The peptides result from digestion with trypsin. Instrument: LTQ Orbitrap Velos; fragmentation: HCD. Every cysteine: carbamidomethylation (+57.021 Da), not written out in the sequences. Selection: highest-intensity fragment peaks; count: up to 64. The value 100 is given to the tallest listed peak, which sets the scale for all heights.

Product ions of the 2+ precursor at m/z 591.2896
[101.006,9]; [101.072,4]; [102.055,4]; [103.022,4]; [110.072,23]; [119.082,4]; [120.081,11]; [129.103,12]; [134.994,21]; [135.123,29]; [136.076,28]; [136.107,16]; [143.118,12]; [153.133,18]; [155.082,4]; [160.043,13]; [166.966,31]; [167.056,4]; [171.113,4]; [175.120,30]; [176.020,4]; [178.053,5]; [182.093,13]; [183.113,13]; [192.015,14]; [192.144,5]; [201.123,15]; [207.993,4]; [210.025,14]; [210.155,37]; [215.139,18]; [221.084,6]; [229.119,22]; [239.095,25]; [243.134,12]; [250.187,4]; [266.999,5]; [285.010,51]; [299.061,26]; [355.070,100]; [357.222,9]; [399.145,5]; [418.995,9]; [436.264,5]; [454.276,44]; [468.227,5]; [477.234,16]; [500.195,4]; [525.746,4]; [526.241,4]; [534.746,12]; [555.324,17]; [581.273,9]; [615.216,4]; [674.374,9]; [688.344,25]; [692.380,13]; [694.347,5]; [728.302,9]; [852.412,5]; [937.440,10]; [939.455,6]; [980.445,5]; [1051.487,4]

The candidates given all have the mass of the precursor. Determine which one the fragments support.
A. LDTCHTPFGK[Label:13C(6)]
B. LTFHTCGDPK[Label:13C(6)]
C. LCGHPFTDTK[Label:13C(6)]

A
Matching b and y ions: 11 for A, 4 for B and 2 for C.

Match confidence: 99%
Fragment ions: imm H 110.072, imm F 120.081, y1-H2O 135.123, y1-NH3 136.107, y1 153.133, y2-H2O 192.144, a2 201.123, y2 210.155, b2 229.119, y3 357.222, int(TCH) 399.145, y4-H2O 436.264, y4 454.276, y8-H2O++ 468.227, y8++ 477.234, int(TCHT) 500.195, y9-H2O++ 525.746, y9++ 534.746, y5 555.324, y6-H2O 674.374, y6 692.380, b6 728.302, y7 852.412